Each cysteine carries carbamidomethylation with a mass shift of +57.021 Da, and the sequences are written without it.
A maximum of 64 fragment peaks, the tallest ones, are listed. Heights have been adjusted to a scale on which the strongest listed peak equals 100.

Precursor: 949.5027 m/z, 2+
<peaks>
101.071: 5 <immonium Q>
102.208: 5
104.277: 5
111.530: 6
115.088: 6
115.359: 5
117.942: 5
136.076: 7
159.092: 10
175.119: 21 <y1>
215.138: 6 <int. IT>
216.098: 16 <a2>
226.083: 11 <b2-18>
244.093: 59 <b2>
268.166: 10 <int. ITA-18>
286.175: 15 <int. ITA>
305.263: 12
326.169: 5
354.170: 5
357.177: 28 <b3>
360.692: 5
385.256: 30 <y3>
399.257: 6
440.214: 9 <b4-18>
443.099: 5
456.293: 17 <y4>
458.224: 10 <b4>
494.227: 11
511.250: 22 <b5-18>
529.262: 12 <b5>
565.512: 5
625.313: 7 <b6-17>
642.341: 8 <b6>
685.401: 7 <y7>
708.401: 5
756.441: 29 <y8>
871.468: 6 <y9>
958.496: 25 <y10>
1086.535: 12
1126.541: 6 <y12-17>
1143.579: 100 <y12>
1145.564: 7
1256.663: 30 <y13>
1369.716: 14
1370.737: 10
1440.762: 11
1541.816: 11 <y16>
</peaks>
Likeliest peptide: NEITALLGQSDAGTAAPLR
Confidence in the match: 0.99
Elemental formula: C80H136N24O29
Precursor error: +0.2 ppm
Matched intensity: 76%
Bond coverage: 13 of 18
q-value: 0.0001
Organism: Cupriavidus necator
Observed mass: 1896.991 Da
Residues the ladder does not order: N1-E2, G8-Q9, G13-A15, P17-L18

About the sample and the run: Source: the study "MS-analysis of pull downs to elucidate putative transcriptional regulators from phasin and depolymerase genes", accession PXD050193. The sample derives from Cupriavidus necator H16. Sample conditions: strain: Re2058/pCB113 (derived from H16); material: promoter pull-down eluate from crude protein extract; medium: mineral salts medium with canola oil and urea; treatment: promoter DNA pull-down. Digestion protease: trypsin. Instrument = Q Exactive HF. Where isotope peaks gave a fragment's charge, it was converted to its singly charged m/z.